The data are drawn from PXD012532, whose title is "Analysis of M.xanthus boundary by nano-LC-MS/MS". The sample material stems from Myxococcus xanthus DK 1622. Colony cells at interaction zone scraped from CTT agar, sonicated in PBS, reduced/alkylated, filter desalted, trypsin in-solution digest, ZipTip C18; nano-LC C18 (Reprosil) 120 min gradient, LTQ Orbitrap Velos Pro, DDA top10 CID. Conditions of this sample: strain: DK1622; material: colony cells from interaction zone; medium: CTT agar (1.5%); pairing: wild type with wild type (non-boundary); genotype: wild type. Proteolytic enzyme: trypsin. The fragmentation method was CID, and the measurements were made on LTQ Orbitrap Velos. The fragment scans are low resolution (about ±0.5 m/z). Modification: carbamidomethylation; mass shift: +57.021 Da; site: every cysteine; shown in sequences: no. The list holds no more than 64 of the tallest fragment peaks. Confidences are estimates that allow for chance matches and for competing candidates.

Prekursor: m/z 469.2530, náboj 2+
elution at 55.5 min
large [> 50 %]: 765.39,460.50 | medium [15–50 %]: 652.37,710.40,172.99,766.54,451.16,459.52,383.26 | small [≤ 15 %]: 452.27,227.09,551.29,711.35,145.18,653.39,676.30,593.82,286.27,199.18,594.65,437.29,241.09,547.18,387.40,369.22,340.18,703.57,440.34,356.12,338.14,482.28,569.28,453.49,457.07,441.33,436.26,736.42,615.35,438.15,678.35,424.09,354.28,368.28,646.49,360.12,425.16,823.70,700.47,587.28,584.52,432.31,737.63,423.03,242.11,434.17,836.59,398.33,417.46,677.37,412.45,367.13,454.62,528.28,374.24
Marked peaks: y4 (436.26); y5 +D (551.29); y6 +T (652.37); y7 +L (765.39); y7^2+ (383.26); y8 +A (836.59); b2 +TA (172.99); b3 +L (286.27); b4-H2O (369.22); a2 (145.18); precursor-H2O^2+ (460.50); y6 13C (653.39); y7 13C (766.54)
Peptide: TALTDAAFK
Probability correct: 0.95
Modified residues: none; Theoretical neutral mass: 936.4916 Da; Mass error: -0.2 ppm; Intensity explained: 52%; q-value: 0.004; Source protein: Tetratricopeptide repeat protein (MXAN_2465, Q1D9I8); Residues: 207-215